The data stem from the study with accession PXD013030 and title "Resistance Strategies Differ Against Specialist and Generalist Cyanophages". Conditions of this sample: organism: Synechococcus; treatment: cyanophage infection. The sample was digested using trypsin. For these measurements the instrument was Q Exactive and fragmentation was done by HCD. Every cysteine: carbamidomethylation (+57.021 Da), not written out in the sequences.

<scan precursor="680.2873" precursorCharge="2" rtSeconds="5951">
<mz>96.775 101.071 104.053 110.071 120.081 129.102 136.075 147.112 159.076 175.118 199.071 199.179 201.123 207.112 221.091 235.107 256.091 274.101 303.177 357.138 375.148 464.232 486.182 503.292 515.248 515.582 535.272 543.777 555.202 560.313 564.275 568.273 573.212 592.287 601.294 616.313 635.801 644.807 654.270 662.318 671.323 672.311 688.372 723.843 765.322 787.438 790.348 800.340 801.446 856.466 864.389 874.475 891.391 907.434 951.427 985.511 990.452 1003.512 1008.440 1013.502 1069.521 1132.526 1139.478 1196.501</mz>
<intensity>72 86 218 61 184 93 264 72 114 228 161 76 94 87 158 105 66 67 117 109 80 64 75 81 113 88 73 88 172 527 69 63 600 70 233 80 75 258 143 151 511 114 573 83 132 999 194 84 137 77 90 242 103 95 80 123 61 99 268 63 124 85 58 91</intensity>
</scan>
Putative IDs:
#1 YGMGSVDN(deam)ATSEK | 0.98
PTMs: deamidation on N8 | Chemical formula: C55H86N14O24S | Theoretical neutral mass: 1358.5660 Da | Error: -4.4 ppm | Matched intensity: 17% | Order not fixed by the main ion series: D7-N8, T10-E12
Peak assignments:
mz,ion
104.053,immonium M
129.102,y1-H2O
136.075,immonium Y
147.112,y1
221.091,b2
464.232,y4
535.272,y5
765.322,y7
864.389,y8
951.427,y9
1008.440,y10
1139.478,y11
1196.501,y12